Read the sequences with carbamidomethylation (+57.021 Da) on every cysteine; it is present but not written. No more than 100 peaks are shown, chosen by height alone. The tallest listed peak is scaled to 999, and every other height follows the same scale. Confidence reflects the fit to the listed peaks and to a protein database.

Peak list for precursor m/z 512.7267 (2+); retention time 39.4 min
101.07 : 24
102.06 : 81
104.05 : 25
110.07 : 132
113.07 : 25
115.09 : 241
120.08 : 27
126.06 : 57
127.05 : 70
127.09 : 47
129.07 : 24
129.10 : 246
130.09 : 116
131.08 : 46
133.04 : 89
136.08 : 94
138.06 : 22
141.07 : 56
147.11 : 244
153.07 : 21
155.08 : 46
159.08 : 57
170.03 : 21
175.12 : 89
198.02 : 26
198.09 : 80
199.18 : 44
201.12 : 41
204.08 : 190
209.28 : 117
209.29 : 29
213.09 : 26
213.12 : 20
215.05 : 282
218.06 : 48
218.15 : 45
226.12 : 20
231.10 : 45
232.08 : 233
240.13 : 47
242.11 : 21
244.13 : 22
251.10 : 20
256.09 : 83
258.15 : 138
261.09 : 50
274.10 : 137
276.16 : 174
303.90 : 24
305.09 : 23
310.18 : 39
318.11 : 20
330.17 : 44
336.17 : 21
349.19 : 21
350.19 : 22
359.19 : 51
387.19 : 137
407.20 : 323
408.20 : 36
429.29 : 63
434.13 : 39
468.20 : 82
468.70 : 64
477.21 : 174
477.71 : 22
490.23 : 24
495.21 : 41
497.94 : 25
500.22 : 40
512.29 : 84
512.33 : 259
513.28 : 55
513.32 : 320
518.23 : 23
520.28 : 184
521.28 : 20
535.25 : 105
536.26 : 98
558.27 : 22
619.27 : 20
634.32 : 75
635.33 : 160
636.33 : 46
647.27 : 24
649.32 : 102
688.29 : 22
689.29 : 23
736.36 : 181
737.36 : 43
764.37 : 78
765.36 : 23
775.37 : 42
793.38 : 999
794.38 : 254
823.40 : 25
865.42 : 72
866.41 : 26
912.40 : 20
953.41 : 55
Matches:
- ACGSEIMQ(+0.98)K (secure)
Calculated mass: 1023.4365 Da
Share of listed intensity explained: 53%
Bonds covered: 8 of 8
Protein match: Desmoplakin (DSP, P15924)
Protein positions: 1279-1287
Species: Homo sapiens
Measured neutral mass: 1023.439 Da
Residues the ladder does not order: none
Labelled peaks: [(793.38, "y7"), (407.20, "y3"), (794.38, "y7 13C"), (129.10, "y1-H2O"), (147.11, "y1"), (232.08, "b2"), (204.08, "a2"), (520.28, "y4"), (736.36, "y6"), (276.16, "y2"), (477.21, "y8(2+)"), (258.15, "y2-H2O"), (387.19, "int(GSEI)"), (274.10, "int(GSE)"), (130.09, "y1-NH3"), (649.32, "y5"), (133.04, "imm(C(cam))"), (256.09, "int(GSE-H2O)"), (468.20, "y8-H2O(2+)"), (102.06, "imm(E)"), (953.41, "y8"), (261.09, "int(MQ(+0.98))"), (218.06, "int(CG)"), (330.17, "int(SEI)"), (737.36, "y6 13C"), (775.37, "y7-H2O"), (434.13, "int(CGSE)"), (408.20, "y3 13C"), (104.05, "imm(M)"), (305.09, "int(CGS)"), (477.71, "y8(2+) 13C"), (521.28, "y4 13C")]

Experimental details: The sample is from Homo sapiens. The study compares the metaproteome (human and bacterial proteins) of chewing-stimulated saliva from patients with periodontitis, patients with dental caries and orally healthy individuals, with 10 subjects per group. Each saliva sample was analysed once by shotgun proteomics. Recorded for this sample: material: stimulated saliva; extract: LysC and trypsin digest; method: nano-LC C18 reversed phase, Q Exactive HF, top12 DDA HCD. Proteins were digested with trypsin. Acquired with HCD fragmentation.